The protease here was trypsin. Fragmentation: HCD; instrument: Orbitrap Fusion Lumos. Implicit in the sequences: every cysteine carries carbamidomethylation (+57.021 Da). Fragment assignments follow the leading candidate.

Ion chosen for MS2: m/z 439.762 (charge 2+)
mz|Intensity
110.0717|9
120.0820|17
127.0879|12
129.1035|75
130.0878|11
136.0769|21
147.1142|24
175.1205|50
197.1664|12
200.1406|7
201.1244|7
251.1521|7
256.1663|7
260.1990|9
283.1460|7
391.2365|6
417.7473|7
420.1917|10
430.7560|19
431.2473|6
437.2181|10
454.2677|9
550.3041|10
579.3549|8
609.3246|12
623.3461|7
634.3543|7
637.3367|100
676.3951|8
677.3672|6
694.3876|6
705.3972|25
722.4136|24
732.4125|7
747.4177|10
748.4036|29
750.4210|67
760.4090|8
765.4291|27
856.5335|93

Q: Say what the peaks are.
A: y1 at 175.1205; y3 at 437.2181; y4 at 550.3041; y5 at 637.3367; y6 at 750.4210; y3-NH3 at 420.1917; y6-H2O at 732.4125; precursor-H2O^2 at 430.7560; precursor-NH3^2 at 431.2473; imm F at 120.0820

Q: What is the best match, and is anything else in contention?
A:
- KLSLFDR | near certain, 99%

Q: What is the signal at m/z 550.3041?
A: m/z 550.3041 is labelled y4, which refers to the last 4 residues (LFDR), charge 1+.

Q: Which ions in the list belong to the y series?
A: y1, y3, y4, y5 and y6.

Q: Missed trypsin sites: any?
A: 1, on the C-terminal side of K1.